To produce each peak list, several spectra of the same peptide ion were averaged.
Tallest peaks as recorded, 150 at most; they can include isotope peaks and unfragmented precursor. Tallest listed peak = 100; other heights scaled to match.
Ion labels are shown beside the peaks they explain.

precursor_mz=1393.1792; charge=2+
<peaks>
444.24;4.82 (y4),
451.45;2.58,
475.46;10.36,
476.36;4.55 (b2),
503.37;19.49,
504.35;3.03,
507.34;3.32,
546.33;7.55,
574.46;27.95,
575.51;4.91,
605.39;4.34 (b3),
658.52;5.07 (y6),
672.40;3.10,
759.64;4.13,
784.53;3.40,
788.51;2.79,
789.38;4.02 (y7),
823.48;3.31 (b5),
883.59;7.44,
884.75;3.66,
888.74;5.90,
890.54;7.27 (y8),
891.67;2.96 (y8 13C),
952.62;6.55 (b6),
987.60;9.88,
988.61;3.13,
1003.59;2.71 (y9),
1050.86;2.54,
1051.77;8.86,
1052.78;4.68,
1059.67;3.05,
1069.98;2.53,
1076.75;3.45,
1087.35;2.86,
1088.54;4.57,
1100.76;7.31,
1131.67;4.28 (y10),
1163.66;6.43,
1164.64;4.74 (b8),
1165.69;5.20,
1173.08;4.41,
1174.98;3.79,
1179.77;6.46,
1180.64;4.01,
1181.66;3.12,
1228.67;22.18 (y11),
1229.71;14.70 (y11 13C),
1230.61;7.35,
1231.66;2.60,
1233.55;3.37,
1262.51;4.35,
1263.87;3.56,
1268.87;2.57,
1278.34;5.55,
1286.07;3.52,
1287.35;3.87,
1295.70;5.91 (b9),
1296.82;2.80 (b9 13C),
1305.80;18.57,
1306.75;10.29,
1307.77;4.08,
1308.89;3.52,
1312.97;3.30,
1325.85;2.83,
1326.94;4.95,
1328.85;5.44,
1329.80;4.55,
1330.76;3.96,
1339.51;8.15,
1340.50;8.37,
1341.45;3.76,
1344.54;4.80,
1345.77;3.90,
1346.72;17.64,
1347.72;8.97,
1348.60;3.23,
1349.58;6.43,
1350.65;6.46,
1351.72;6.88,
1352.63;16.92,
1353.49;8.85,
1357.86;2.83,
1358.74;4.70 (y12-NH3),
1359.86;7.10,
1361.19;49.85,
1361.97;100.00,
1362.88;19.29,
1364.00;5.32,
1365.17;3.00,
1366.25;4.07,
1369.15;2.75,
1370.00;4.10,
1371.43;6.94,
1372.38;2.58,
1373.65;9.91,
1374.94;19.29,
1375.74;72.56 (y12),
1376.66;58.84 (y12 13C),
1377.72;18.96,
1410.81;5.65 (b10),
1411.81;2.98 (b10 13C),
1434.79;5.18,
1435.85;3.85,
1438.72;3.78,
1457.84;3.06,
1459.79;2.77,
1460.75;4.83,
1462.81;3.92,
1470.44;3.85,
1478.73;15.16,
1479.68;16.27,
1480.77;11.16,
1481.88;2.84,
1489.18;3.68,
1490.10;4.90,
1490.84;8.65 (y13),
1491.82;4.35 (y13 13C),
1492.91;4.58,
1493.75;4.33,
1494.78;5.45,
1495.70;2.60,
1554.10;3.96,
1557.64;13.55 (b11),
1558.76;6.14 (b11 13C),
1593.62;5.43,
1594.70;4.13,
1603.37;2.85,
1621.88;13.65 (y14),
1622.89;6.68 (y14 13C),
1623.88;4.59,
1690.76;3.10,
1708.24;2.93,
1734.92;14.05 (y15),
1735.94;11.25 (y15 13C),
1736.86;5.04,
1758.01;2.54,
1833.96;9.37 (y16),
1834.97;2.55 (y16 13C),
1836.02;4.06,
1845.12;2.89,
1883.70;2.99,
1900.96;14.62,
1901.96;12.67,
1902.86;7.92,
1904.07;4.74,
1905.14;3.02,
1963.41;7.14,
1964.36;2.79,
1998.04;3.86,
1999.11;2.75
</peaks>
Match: (+304.21)-GNEM(+15.99)AEVLMDFPQLTMTLPDGR (almost certain, 99%)
Elemental formula: C112[13C]7H193N30[15N]O39S3
Monoisotopic mass: 2784.3439 Da
Cleavages seen: 15 of 21
Protein: V-type proton ATPase catalytic subunit A (VHA-A, O23654)
Location: 283-304
Organism: Arabidopsis thaliana
Stretches of unproven order: G1-N2, M4-A5, T17-L18, P19-R22

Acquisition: The analysed material came from Arabidopsis thaliana. Fragment ions were generated by CID. Fragment tolerance: 0.5 m/z.